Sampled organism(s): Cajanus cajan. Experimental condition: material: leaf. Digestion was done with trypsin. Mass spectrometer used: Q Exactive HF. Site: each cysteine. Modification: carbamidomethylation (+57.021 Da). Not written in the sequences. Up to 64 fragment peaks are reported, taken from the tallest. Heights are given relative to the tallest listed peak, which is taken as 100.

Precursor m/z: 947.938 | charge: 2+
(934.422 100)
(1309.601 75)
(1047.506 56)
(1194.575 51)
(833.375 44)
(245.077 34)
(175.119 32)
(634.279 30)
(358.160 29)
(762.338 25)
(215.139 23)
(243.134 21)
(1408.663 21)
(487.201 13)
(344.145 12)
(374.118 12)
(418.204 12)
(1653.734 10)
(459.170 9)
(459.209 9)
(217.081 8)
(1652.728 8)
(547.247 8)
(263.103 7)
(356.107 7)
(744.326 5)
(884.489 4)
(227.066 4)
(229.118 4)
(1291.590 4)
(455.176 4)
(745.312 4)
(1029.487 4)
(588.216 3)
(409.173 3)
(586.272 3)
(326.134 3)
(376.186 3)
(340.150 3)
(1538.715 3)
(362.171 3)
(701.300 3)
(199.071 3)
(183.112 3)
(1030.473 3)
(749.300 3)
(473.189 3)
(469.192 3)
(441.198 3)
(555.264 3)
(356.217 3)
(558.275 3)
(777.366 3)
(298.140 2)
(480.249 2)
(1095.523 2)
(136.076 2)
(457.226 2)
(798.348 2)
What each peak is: y1 +R 175.119, y3 +QD 418.204, y4 +E 547.247, y5 +S 634.279, y6 +Q 762.338, y7 +A 833.375, y8 +T 934.422, y9 +L 1047.506, y10 +F 1194.575, y11 +D 1309.601, y12 +V 1408.663, y14 +DE 1652.728, b2 +LE 243.134, b3 +D 358.160, b4 +E 487.201, b5 +V 586.272, b6 +D 701.300, y6-H2O 744.326, y6-NH3 745.312, y9-H2O 1029.487, y9-NH3 1030.473, y11-H2O 1291.590, b3-H2O 340.150, b4-H2O 469.192, a2 215.139, a4 459.209, a5 558.275, int. SE-H2O 199.071, int. SE 217.081, int. ED-H2O 227.066, int. EV 229.118, int. ED 245.077, int. DF 263.103, int. DEV-H2O 326.134, int. DEV 344.145, int. EDE-H2O 356.107, int. VDF 362.171, int. EDE 374.118, int. DFL 376.186, int. DEVD 459.170, int. EDEV 473.189, y14 isotope 1653.734
Suggested sequence: LEDEVDFLTAQSEQDR 0.99
Elemental formula: C79H123N21O33
Calculated mass: 1893.8592 Da
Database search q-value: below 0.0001
Source protein: Inositol transporter 1 (KK1_019670, A0A151TDB8)
Protein's organism: Cajanus cajan
Precursor neutral mass: 1893.861 Da
Residues whose order the peaks leave open: L1-E2, Q14-D15